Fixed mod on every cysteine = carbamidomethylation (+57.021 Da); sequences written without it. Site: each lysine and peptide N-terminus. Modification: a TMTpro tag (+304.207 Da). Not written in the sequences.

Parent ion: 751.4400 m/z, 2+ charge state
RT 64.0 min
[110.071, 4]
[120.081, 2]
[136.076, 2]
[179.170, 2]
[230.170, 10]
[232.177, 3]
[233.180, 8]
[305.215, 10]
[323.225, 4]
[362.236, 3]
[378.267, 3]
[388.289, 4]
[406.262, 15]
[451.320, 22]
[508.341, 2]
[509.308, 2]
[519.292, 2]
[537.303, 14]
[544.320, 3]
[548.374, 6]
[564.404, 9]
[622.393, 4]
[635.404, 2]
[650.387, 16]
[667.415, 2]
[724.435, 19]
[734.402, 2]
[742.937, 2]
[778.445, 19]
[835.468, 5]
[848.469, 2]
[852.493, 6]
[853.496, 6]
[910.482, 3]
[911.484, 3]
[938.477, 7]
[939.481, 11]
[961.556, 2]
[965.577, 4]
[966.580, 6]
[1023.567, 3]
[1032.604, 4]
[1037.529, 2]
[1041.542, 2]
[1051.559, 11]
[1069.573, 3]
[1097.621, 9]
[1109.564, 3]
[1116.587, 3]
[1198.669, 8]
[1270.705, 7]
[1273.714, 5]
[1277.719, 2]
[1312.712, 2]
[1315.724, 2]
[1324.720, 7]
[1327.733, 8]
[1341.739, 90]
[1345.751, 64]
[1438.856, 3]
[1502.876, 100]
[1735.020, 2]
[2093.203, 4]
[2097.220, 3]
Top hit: TMLQCLK [high, 99%]
PTMs: only the fixed ones; Formula: C53[13C]14H118N12[15N]4O17S2; Error: +0.1 ppm; Bond coverage: 6 of 6; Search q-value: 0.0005; Protein match: Golgi apparatus protein 1 (Glg1, Q62638); Organism: Rattus norvegicus
Fragment ions: 451.320 y1; 724.435 y3; 778.445 b4; 650.387 b3; 406.262 b1; 537.303 b2; 1051.559 b6; 305.215 cleaved tag; 564.404 y2; 938.477 b5; 852.493 y4; 835.468 y4-NH3; 622.393 a3; 965.577 y5; 1023.567 a6; 911.484 a5 M+1; 910.482 a5; 378.267 a1; 509.308 a2; 519.292 b2-H2O

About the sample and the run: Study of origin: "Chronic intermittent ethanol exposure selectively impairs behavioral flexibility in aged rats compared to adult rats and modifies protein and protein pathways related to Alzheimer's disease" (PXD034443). Organism(s): Rattus norvegicus. Digestion of the proteins employed trypsin. Instrument for these spectra: Q Exactive HF.